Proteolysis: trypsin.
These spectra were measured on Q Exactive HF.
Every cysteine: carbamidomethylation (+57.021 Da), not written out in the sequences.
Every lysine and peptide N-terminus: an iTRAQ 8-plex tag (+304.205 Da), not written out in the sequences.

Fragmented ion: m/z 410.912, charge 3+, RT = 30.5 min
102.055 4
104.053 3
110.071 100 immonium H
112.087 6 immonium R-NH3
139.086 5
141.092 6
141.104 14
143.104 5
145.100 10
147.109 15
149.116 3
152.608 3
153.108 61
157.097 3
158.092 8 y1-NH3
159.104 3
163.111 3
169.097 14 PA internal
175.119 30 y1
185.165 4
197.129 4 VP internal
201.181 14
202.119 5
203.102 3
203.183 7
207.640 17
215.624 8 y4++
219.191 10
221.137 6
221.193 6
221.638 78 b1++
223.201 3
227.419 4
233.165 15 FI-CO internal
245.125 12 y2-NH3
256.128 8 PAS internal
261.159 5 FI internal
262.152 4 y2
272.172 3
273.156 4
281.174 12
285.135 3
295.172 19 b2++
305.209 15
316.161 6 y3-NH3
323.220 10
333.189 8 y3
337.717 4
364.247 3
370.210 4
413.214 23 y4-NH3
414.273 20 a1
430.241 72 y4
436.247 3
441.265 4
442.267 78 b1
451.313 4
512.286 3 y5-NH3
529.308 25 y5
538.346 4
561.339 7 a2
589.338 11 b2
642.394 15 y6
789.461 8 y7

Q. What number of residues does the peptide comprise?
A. The peptide is 8 residues long.

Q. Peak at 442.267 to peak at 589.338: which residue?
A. Between the peaks lies a gap of 147.071, matching phenylalanine (F), for which the residue mass is 147.068.

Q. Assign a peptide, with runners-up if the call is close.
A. HFIVPASR (near certain)

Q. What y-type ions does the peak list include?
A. y1, y2, y3, y4, y5, y6 and y7.

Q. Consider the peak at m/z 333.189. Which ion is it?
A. The peak at m/z 333.189 is assigned to y3, which represents the last 3 residues (ASR), charge 1+.

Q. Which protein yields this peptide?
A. CENP-V/GFA domain-containing protein (A0A8C2PAJ6), residues 180 to 187 (other genes whose proteins hold it: 1).

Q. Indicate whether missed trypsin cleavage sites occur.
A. The peptide contains none.